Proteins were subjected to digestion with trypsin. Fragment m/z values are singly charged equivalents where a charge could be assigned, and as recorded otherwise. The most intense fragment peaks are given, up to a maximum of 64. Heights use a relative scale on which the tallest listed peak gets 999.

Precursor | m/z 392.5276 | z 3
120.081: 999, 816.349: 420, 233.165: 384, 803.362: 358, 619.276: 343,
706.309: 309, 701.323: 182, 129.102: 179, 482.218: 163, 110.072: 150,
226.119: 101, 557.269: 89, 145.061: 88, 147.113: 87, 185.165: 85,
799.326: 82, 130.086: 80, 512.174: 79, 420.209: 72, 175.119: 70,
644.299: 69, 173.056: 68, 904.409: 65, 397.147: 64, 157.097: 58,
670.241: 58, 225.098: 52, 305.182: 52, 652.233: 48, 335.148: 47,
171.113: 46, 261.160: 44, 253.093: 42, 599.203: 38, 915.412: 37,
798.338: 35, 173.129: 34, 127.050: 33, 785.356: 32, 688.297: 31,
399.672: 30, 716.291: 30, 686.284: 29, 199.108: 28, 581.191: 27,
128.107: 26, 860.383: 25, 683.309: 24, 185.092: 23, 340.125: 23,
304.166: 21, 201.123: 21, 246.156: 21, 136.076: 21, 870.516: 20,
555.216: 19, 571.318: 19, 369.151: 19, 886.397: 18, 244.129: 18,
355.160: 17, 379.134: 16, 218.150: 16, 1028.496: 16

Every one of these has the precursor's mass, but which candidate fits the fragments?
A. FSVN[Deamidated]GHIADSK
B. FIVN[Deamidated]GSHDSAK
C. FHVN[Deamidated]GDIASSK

The peptide is FIVN[Deamidated]GSHDSAK (B).

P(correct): 99%
Labelled peaks: 120.08 (immonium F) | 816.35 (y8) | 233.17 (a2) | 701.32 (y7) | 129.10 (y1-H2O) | 110.07 (immonium H) | 557.27 (y5) | 145.06 (internal GS) | 147.11 (y1) | 799.33 (y8-NH3) | 130.09 (y1-NH3) | 420.21 (y4) | 644.30 (y6) | 173.06 (internal N[Deamidated]G) | 397.15 (internal N[Deamidated]GSH) | 225.10 (internal SH) | 305.18 (y3) | 261.16 (b2) | 253.09 (internal HD) | 915.41 (y9) | 798.34 (y8-H2O) | 127.05 (internal GS-H2O) | 399.67 (y8-H2O++) | 683.31 (y7-H2O) | 340.13 (internal SHD) | 201.12 (y2-NH3) | 218.15 (y2) | 1028.50 (y10)